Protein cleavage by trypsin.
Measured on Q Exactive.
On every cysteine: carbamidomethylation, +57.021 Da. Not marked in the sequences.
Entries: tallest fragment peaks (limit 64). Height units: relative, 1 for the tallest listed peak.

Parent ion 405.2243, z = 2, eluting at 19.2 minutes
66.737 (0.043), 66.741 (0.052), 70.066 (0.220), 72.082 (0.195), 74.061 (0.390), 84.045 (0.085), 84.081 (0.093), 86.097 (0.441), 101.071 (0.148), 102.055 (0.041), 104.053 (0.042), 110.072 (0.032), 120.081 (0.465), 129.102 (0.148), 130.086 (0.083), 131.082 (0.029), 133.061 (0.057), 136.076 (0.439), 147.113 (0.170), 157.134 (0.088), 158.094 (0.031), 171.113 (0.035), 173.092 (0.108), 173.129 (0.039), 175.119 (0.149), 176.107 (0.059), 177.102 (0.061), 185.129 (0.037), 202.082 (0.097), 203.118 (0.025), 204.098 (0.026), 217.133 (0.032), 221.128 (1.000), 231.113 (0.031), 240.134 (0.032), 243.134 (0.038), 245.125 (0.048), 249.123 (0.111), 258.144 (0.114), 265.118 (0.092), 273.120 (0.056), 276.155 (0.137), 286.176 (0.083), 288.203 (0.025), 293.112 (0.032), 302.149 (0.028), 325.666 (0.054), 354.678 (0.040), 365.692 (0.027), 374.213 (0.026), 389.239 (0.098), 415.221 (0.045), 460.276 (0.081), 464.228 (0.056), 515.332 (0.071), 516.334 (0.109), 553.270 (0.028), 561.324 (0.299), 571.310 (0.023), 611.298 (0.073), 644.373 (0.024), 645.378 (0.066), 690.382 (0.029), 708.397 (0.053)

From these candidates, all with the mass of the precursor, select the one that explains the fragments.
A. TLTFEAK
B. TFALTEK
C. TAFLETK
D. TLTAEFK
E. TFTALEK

E = TFTALEK. Matching the b and y ions to the spectrum gives 2 for A, 5 for B, 3 for C, 2 for D and 7 for E.

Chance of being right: 0.99
Peak labels:
a1 74.061
E-H2O immonium 84.045
K-NH3 immonium 84.081
L/I immonium 86.097
E immonium 102.055
F immonium 120.081
y1-H2O 129.102
y1-NH3 130.086
y1 147.113
internal AL-CO 157.134
internal TA 173.092
internal AL 185.129
a2 221.128
b2-H2O 231.113
internal LE 243.134
b2 249.123
y2-H2O 258.144
y2 276.155
internal TAL 286.176
y3 389.239
internal TALE 415.221
y4 460.276
y5 561.324
y6-H2O 690.382
y6 708.397